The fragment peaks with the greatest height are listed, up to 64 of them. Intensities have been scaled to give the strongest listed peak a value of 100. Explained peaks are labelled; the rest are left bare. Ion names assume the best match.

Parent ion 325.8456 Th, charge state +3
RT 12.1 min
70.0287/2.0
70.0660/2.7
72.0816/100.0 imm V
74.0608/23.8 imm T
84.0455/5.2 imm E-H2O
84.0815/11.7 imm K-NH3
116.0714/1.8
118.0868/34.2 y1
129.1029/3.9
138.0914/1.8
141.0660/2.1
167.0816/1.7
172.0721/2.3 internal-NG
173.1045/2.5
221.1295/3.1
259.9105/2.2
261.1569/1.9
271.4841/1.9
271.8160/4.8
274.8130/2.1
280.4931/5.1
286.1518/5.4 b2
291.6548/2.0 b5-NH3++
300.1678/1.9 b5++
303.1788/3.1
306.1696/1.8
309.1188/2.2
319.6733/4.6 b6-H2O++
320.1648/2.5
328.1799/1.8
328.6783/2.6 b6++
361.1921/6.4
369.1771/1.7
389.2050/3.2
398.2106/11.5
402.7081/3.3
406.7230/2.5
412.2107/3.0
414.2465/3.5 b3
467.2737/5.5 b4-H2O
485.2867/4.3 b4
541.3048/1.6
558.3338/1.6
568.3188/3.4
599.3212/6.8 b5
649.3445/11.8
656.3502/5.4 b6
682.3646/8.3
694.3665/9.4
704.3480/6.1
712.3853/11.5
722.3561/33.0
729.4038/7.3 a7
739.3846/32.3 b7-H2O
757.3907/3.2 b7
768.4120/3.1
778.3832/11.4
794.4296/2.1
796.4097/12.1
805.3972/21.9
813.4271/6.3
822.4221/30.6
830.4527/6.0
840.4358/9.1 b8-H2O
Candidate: REKANGTTV
Conf.: 99%
Molecular formula: C39H70N14O15 | Error: +0.5 ppm | Matched intensity: 51% | Cleavages seen: 7 of 8 | Stretches of unproven order: R1-E2

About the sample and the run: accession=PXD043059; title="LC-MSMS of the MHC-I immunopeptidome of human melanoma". The biological source of the sample is Homo sapiens. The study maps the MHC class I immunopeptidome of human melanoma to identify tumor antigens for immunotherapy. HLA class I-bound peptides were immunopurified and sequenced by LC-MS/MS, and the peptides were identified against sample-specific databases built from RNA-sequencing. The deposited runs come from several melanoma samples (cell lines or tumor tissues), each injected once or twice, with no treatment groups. Recorded for this sample: extract: MHC class I immunoprecipitated peptides. Sample preparation did not include digestion with a protease. Acquired on orbitrap.